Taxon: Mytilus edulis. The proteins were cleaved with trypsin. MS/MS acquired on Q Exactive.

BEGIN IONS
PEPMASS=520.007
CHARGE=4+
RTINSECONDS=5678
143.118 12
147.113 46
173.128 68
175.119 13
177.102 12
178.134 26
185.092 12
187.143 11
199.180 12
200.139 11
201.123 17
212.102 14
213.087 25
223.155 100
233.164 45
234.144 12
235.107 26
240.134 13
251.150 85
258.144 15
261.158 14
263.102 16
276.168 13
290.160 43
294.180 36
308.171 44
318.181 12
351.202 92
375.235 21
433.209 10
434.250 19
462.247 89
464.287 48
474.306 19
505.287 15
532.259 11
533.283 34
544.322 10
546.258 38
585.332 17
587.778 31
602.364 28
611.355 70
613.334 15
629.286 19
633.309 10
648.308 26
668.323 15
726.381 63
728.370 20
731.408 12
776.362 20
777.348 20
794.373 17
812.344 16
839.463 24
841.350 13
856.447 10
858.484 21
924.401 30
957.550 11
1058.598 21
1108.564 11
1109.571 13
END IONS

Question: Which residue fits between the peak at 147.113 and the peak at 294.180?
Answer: The interval measures 147.067 and matches phenylalanine (F), residue mass 147.068.

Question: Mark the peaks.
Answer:
  147.113 y1
  294.180 y2
  351.202 y3
  464.287 y4
  611.355 y5
  726.381 y6
  839.463 y7
  251.150 b2
  308.171 b3
  462.247 b5
  533.283 b6
  648.308 b7
  777.348 b8
  546.258 b11^2+
  276.168 y2-H2O
  1108.564 y10-CH4SO
  290.160 b3-H2O
  223.155 a2
  434.250 a5
  505.287 a6
  212.102 internal GPG
  233.164 internal FL-CO
  235.107 internal DF-CO
  240.134 internal EK-H2O
  258.144 internal EK
  261.158 internal FL
  263.102 internal DF
  318.181 internal FLG
  433.209 internal DFLG
  1109.571 y10-CH4SO iso1

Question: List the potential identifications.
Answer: HIGPGADEKGEM(+15.99)LDFLGFK
Confidence: confident

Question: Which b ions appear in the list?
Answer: b2, b3, b5, b6, b7, b8 and b11.

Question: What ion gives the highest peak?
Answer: m/z 223.155: a2, the first 2 residues (HI), charge 1+, minus CO.